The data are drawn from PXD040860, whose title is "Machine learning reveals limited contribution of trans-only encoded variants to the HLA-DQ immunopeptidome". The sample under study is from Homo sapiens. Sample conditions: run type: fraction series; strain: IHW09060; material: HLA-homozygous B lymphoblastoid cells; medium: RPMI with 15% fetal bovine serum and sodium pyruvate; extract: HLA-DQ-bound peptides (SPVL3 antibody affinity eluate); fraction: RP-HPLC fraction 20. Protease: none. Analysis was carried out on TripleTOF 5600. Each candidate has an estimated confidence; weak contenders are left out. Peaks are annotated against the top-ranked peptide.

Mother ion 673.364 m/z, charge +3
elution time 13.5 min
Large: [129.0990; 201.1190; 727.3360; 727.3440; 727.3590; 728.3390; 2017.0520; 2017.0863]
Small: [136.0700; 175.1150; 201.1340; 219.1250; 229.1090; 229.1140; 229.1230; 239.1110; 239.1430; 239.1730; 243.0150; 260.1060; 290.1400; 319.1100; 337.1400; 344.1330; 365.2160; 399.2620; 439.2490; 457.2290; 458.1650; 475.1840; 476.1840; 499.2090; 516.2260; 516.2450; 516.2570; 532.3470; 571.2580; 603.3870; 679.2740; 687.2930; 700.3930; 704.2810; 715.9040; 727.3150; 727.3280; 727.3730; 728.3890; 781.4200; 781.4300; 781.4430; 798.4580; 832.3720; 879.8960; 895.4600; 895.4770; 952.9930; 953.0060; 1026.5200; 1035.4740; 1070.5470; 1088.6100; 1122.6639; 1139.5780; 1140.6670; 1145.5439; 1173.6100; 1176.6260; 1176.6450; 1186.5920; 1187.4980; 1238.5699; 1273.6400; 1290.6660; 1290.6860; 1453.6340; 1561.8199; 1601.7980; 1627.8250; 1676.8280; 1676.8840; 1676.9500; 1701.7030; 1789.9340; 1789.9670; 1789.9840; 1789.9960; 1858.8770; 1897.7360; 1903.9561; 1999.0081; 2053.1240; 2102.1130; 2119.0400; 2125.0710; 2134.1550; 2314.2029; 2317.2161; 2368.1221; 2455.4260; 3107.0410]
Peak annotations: y5+ 532.3470 | y6+ 603.3870 | y10+ 1088.6100 | y13++ 715.9040 | y14+ 1561.8199 | y14++ 781.4200 | y15+ 1676.8840 | y16+ 1789.9340 | y16++ 895.4770 | y17++ 952.9930 | b2+ 229.1140 | b4+ 457.2290 | b10+ 1173.6100 | a2+ 201.1190
Assignment: LDLDMQTIKDNQAKKLSG - high, 90%
Molecular formula: C85H148N24O30S; Theoretical neutral mass: 2017.0514 Da; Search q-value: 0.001; Protein: Cholesterol transporter ABCA5 (ABCA5, Q8WWZ7); Position in protein: 600-617; Taxon: Homo sapiens; Observed mass: 2017.070 Da; Order taken from the database: Q6-I8, K9-D10, N11-Q12, K14-G18